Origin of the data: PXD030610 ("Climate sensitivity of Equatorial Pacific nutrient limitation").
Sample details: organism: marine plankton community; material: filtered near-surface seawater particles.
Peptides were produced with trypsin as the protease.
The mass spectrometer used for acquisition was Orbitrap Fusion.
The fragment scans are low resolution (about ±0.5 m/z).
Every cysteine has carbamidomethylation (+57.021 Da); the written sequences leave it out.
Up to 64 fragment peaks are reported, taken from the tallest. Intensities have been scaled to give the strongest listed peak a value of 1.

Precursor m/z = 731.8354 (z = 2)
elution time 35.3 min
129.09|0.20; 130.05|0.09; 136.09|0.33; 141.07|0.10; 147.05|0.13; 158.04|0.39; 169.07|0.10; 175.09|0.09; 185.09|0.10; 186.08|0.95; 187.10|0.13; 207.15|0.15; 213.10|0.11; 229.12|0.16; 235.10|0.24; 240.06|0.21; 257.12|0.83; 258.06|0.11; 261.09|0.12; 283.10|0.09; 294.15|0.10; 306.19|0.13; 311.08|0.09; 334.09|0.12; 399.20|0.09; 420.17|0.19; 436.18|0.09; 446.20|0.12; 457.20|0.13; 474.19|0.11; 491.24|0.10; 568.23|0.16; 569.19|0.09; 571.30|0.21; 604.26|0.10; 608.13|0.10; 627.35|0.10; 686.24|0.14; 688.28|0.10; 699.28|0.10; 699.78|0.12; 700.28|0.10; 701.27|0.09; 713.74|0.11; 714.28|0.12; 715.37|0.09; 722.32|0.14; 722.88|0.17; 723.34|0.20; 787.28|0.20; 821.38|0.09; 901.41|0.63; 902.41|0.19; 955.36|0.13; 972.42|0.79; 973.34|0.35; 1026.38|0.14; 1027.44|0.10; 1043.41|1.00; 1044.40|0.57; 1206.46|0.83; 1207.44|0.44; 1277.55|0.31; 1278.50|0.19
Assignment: no confident match
Neutral mass: 1461.656 Da